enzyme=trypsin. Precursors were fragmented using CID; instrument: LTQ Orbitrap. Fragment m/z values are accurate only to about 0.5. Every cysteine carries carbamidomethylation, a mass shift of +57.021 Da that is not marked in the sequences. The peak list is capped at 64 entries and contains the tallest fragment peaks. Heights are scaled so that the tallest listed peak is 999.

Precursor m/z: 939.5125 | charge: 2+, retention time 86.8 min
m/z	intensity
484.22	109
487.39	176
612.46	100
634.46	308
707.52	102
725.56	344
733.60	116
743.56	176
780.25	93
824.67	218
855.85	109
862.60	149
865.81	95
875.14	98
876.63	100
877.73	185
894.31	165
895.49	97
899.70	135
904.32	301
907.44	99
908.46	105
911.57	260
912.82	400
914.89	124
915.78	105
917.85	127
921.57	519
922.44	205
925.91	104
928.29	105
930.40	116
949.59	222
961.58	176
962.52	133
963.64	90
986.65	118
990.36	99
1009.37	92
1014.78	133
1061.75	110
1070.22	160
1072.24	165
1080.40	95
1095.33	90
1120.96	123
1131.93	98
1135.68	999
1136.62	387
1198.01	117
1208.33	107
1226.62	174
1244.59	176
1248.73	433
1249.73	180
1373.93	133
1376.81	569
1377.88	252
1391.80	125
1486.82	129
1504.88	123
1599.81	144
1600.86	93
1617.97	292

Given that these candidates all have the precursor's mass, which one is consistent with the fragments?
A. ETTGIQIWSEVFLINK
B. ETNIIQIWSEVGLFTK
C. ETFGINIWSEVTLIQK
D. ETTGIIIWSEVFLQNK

A; ETTGIQIWSEVFLINK.

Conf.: very likely
Peaks accounted for: b_5-H2O+ 484.22 | y_4+ 487.39 | y_5+ 634.46 | b_7-H2O+ 725.56 | y_6+ 733.60 | b_7+ 743.56 | y_14++ 824.67 | y_7+ 862.60 | y_15++ 875.14 | b_8-H2O+ 911.57 | y_8+ 949.59 | y_9+ 1135.68 | y_9+ iso1 1136.62 | b_11-H2O+ 1226.62 | b_11+ 1244.59 | y_10+ 1248.73 | y_10+ iso1 1249.73 | y_11+ 1376.81 | y_11+ iso1 1377.88 | b_12+ 1391.80 | b_13-H2O+ 1486.82 | b_13+ 1504.88 | b_14-H2O+ 1599.81 | b_14+ 1617.97